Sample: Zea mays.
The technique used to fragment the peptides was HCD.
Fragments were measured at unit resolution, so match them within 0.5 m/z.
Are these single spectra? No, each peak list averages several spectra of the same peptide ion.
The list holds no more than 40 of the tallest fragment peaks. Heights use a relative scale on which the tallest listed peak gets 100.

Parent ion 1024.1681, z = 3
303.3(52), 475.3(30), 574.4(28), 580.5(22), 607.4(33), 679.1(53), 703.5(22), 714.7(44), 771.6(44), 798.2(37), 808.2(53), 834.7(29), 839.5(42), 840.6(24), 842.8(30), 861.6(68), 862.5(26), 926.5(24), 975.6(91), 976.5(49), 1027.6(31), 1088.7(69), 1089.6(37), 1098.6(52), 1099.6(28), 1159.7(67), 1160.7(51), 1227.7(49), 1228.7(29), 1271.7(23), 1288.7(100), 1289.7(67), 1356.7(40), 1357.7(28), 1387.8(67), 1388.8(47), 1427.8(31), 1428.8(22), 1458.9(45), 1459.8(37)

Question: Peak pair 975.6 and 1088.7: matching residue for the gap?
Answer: A residue mass of 113.1, that of leucine or isoleucine (L/I), matches the observed gap of 113.1.

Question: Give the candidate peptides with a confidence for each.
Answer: RFGFVTMSTAEEANAAVEALNGTEVGDRK
Chance of being right: 99%

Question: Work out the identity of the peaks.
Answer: {"303.3": "y2", "475.3": "y4", "574.4": "y5", "580.5": "y11++", "607.4": "b5", "679.1": "b12++", "703.5": "y6", "714.7": "b13++", "771.6": "b14++", "839.5": "b7", "840.6": "b7 isotope", "842.8": "b16++", "861.6": "y8", "862.5": "y8 isotope", "926.5": "b8", "975.6": "y9", "976.5": "y9 isotope", "1027.6": "b9", "1088.7": "y10", "1089.6": "y10 isotope", "1098.6": "b10", "1099.6": "b10 isotope", "1159.7": "y11", "1160.7": "y11 isotope", "1227.7": "b11", "1228.7": "b11 isotope", "1271.7": "y12-NH3", "1288.7": "y12", "1289.7": "y12 isotope", "1356.7": "b12", "1357.7": "b12 isotope", "1387.8": "y13", "1388.8": "y13 isotope", "1427.8": "b13", "1428.8": "b13 isotope", "1458.9": "y14", "1459.8": "y14 isotope"}